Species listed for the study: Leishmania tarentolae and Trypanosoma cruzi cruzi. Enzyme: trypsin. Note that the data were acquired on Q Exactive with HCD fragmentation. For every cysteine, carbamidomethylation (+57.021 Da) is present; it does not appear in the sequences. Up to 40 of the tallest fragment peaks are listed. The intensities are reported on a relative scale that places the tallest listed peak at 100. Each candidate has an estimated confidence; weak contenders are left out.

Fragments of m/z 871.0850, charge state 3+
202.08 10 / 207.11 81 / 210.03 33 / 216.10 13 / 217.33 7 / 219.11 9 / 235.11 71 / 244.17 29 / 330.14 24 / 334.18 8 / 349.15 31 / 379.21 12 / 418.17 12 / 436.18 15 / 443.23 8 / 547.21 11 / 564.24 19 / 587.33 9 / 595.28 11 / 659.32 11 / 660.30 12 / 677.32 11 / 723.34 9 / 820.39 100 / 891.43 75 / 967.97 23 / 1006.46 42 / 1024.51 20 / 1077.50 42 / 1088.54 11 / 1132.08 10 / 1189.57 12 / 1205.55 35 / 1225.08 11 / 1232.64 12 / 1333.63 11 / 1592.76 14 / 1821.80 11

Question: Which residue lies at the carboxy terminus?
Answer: Arginine (R).

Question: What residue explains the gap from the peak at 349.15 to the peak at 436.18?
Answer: The gap equals 87.03 and corresponds to serine (S), which has a residue mass of 87.03.

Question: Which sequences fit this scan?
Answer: YANSQILNDGTTKQADAPQSEGFR
Posterior probability: 99%

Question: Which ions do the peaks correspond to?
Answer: {"202.08": "int(NS)", "207.11": "a2", "216.10": "int(SQ)", "235.11": "b2", "330.14": "int(NSQ)", "349.15": "b3", "379.21": "y3", "418.17": "b4-H2O", "436.18": "b4", "443.23": "int(NSQI)", "547.21": "b5-NH3", "564.24": "b5", "595.28": "y5", "659.32": "b6-H2O", "660.30": "b6-NH3", "677.32": "b6", "723.34": "y6", "820.39": "y7", "891.43": "y8", "967.97": "y18++", "1006.46": "y9", "1024.51": "y19++", "1077.50": "y10", "1088.54": "y20++", "1205.55": "y11", "1333.63": "y12", "1592.76": "y15"}

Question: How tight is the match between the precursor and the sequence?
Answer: From the calculated m/z, 871.0843, an error of +0.8 ppm follows.

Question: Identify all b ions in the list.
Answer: b2, b3, b4, b5 and b6.

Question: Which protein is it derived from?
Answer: Kinetoplast ribosomal PPR-repeat containing protein 3 (LtaPh_2005300, A0A640KF90, Leishmania tarentolae), residues 75 to 98.

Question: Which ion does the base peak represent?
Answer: m/z 820.39 is labelled y7, which refers to the last 7 residues (PQSEGFR), charge 1+.